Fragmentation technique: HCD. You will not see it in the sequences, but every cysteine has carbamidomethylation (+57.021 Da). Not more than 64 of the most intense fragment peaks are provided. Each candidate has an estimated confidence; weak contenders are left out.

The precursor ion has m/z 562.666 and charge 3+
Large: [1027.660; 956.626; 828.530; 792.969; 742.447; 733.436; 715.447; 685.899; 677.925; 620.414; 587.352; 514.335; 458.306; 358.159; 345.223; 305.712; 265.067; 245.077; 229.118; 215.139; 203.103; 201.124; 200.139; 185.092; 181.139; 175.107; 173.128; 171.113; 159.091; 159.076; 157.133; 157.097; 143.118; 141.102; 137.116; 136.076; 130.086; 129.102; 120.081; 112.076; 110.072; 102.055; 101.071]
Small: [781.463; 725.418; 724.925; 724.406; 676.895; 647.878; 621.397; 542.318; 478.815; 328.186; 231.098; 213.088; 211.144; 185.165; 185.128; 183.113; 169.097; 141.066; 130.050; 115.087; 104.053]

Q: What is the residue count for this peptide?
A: Residue count: 15.

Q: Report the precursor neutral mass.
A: 1684.976 Da; that is (m/z − 1.00728) times 3.

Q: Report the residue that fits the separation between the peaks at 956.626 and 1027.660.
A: The separation is 71.034, consistent with alanine (A) at residue mass 71.037.

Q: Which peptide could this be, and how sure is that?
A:
* TTEDLVAKLKEIGRI (confidence 0.99)

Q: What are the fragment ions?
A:
345.223 y3
458.306 y4
587.352 y5
715.447 y6
828.530 y7
956.626 y8
478.815 y8^2
1027.660 y9
514.335 y9^2
620.414 y11^2
677.925 y12^2
742.447 y13^2
792.969 y14^2
203.103 b2
733.436 y13-H2O^2
185.092 b2-H2O
175.107 a2
328.186 int DLV
358.159 int EDL
102.055 immonium E